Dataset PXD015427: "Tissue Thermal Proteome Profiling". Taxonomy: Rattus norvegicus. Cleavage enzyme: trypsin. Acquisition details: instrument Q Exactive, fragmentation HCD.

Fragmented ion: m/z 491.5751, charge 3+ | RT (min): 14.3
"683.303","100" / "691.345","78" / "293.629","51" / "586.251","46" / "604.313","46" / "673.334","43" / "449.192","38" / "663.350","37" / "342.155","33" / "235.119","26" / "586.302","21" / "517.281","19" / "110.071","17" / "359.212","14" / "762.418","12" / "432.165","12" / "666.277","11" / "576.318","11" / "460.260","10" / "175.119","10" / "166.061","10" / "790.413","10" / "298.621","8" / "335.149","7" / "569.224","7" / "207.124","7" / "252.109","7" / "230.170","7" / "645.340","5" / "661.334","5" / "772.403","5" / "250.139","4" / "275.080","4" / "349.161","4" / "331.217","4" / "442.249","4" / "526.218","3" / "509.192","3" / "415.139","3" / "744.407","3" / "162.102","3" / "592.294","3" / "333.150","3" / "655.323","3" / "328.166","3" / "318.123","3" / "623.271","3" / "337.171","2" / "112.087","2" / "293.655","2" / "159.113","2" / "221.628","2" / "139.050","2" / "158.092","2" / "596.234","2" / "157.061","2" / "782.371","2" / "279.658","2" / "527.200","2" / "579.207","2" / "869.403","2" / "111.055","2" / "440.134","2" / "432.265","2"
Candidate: [+229.1629]-ETGSSVPHNC[+57.0215]R
Chance of being right: 0.99
Close rivals: n/a
Modified residues: a TMT 6/10/11-plex tag on the N-terminus and carbamidomethylation on C10
Molecular formula: C56[13C]4H98N19[15N]O21S
Precursor mass error: -0.4 ppm
Bonds covered: 10 of 10
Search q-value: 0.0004
From protein: Ribonuclease 4 (Rnase4, O55004)
Organism: Rattus norvegicus
Fragment matches:
  175.119 y1
  335.149 y2
  449.192 y3
  586.251 y4
  293.629 y4++
  683.303 y5
  342.155 y5++
  782.371 y6
  869.403 y7
  359.212 b1
  460.260 b2
  517.281 b3
  604.313 b4
  691.345 b5
  790.413 b6
  158.092 y1-NH3
  318.123 y2-NH3
  432.165 y3-NH3
  569.224 y4-NH3
  666.277 y5-NH3
  442.249 b2-H2O
  586.302 b4-H2O
  673.334 b5-H2O
  772.403 b6-H2O
  331.217 a1
  432.265 a2
  576.318 a4
  663.350 a5
  762.418 a6
  207.124 internal PH-CO
  235.119 internal PH
  252.109 internal HN
  275.080 internal NC[+57.0215]
  349.161 internal PHN
  509.192 internal PHNC[+57.0215]
  110.071 imm. H
  112.087 imm. R-NH3
  230.170 whole tag